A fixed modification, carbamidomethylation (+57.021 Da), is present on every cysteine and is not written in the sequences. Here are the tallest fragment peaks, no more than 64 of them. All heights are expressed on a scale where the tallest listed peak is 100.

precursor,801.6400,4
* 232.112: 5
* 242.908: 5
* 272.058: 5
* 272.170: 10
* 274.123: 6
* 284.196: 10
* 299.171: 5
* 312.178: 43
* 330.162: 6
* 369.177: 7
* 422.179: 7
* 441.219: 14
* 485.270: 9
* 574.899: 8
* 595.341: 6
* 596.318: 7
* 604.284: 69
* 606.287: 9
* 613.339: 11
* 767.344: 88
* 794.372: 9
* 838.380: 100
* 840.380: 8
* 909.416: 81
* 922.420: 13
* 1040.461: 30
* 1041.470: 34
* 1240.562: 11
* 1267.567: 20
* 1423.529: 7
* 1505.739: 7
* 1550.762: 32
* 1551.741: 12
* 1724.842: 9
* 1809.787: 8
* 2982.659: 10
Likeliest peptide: GLLSELLHNCDGQLKGEVAQMAAYYEHR with an M+1 precursor (0.80); alternatively anything else (0.20)
Marked peaks: y2 (312.18); y3 (441.22); y4 (604.28); y5 (767.34); y6 (838.38); y7 (909.42); y8 (1040.46); b3 (284.20); b14 (1550.76); b6-H2O (595.34); internal-MAA (274.12); internal-GQL (299.17); y8 isotope (1041.47)

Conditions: Sample origin: Homo sapiens. Sample details: material: cultured cells; fraction: HILIC fraction 13. Enzyme: trypsin. These are HCD spectra.